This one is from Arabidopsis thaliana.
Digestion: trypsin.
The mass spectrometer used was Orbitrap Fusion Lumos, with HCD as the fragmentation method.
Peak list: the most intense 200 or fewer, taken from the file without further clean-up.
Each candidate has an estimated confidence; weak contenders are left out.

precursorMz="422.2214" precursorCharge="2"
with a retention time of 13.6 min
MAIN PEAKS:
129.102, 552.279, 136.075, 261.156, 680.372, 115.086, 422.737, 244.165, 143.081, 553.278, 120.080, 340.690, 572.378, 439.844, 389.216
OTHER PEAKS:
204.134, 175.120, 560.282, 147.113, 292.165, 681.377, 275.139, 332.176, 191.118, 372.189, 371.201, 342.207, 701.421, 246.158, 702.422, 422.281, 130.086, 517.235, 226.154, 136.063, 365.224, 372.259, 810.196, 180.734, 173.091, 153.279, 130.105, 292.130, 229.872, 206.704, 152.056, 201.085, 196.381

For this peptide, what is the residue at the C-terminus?
K, lysine.

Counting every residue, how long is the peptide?
The peptide has 7 residues.

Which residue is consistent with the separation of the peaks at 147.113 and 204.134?
Subtraction gives 57.021, which matches the residue mass of glycine (G) (57.021).

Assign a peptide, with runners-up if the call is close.
YKYQGGK (very high)

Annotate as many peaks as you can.
147.113 is y1; 204.134 is y2; 261.156 is y3; 389.216 is y4; 552.279 is y5; 680.372 is y6; 340.690 is y6^2; 292.165 is b2; 129.102 is y1-H2O; 130.086 is y1-NH3; 371.201 is y4-H2O; 372.189 is y4-NH3; 332.176 is y6-NH3^2; 275.139 is b2-NH3; 292.130 is int. YQ; 136.075 is immonium Y; 130.105 is y1-H2O iso1; 553.278 is y5 iso1; 681.377 is y6 iso1

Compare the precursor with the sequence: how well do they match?
By calculation the m/z is 422.2216, which means an error of -0.5 ppm.

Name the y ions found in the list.
y1, y2, y3, y4, y5 and y6.

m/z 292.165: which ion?
Ion: b2. m/z: 292.165. Corresponds to the first 2 residues (YK), charge 1+.